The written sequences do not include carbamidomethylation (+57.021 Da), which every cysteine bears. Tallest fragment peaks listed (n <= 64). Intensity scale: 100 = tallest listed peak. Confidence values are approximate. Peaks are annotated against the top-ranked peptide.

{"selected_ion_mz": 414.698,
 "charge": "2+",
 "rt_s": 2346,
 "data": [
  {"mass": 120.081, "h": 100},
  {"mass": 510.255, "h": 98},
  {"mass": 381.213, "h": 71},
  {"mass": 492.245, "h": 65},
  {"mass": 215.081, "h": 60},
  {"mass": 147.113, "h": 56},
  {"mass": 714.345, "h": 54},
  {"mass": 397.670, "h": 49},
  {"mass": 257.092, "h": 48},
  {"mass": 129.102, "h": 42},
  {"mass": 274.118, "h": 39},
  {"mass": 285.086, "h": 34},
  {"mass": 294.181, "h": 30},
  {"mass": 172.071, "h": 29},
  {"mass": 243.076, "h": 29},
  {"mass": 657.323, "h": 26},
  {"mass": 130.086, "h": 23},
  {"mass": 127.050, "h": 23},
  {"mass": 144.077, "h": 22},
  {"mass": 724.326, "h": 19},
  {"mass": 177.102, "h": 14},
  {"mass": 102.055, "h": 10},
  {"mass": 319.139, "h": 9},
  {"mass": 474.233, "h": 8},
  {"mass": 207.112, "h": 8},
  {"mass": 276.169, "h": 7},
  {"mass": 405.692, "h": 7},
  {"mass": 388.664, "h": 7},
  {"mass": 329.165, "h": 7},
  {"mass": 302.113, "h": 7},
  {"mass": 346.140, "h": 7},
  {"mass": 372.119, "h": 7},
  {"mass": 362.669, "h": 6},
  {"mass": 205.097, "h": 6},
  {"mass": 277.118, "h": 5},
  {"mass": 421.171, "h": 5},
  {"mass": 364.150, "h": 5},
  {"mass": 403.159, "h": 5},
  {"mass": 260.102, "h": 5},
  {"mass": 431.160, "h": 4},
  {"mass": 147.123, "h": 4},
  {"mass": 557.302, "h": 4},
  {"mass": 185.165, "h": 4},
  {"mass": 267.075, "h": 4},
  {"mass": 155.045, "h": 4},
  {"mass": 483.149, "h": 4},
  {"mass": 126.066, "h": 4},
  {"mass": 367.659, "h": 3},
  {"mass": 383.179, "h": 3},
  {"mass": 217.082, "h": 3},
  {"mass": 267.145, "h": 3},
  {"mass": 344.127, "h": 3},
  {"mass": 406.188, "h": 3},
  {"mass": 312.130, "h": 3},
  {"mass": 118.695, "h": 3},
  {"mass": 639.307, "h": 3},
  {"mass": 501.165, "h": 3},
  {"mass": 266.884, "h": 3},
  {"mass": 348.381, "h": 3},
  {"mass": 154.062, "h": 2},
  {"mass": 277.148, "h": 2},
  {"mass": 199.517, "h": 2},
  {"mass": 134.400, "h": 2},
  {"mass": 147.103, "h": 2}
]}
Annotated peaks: 102.055 is Imm-E | 120.081 is Imm-F | 129.102 is y1-H2O | 130.086 is y1-NH3 | 144.077 is a2 | 147.113 is y1 | 154.062 is b2-H2O | 155.045 is b2-NH3 | 172.071 is b2 | 177.102 is int(GF-CO) | 205.097 is int(GF) | 217.082 is int(ES) | 276.169 is y2-H2O | 277.118 is int(FE) | 294.181 is y2 | 302.113 is b3-NH3 | 319.139 is b3 | 329.165 is y5^2 | 346.140 is int(FES-H2O) | 364.150 is int(FES) | 381.213 is y3 | 405.692 is p-H2O^2 | 406.188 is p-NH3^2 | 421.171 is int(GFES) | 431.160 is b4-NH3 | 492.245 is y4-H2O | 510.255 is y4 | 639.307 is y5-H2O | 657.323 is y5 | 714.345 is y6
Putative peptide: NGFESFK [almost certain, 99%]
Mods: none
Formula: C38H53N9O12
Calculated monoisotopic mass: 827.3814 Da
Order not fixed by the main ion series: none

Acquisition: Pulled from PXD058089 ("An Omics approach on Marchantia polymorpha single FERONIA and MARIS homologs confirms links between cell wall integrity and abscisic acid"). The sample was prepared from Marchantia polymorpha. Sample details: run type: fraction series; material: thallus with rhizoids; pooled conditions: Tak-1, Tak-2, Mpfer-1, Mpmri-1; extract: strong cation exchange fractionation; fraction: SCX fraction 7. Peptides were produced with trypsin as the protease. Fragmentation was carried out by HCD, with Q Exactive Plus as the instrument.